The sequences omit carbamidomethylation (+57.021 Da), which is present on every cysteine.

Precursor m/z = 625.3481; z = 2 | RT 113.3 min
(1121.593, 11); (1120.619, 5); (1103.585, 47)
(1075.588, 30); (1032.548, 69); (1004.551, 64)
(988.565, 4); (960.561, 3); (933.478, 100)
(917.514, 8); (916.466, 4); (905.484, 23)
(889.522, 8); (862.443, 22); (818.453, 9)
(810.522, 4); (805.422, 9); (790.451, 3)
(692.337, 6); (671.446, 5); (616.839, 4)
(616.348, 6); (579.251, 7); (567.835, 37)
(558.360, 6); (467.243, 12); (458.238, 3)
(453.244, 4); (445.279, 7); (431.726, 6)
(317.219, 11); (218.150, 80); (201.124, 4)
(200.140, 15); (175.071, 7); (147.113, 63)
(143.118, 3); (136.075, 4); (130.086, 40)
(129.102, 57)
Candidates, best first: {"DSGYRILGAVAK": "confident"}
Precursor mass error: -0.8 ppm; Explained intensity: 93%; Backbone bonds with an ion: 8 of 11; From protein: Vinculin (VCL, P18206); Location: 819-830; Neutral mass: 1248.682 Da; Specificity: one end was not made by the enzyme; Residues whose order the peaks leave open: S2-R5
Peak assignments: y1-H2O (129.102) | y1-NH3 (130.086) | Imm-Y (136.075) | y1 (147.113) | a2 (175.071) | y2-H2O (200.140) | y2-NH3 (201.124) | y2 (218.150) | y3 (317.219) | b8^2 (431.726) | y5 (445.279) | b9-H2O^2 (458.238) | b9^2 (467.243) | y6 (558.360) | y11^2 (567.835) | b5 (579.251) | p-H2O^2 (616.348) | p-NH3^2 (616.839) | y7 (671.446) | b6 (692.337) | b7 (805.422) | y8-NH3 (810.522) | b8 (862.443) | a9 (905.484) | b9 (933.478) | a10 (1004.551) | b10 (1032.548) | a11 (1075.588) | b11 (1103.585)

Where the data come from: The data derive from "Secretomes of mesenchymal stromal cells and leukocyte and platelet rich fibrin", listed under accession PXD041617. The sample material stems from Homo sapiens. The sample: material: L-PRF conditioned medium; extract: conditioned medium, 3 kDa ultrafiltration. Cleavage enzyme: trypsin. The peptide ions were fragmented by HCD; the mass spectrometer was LTQ Orbitrap Elite.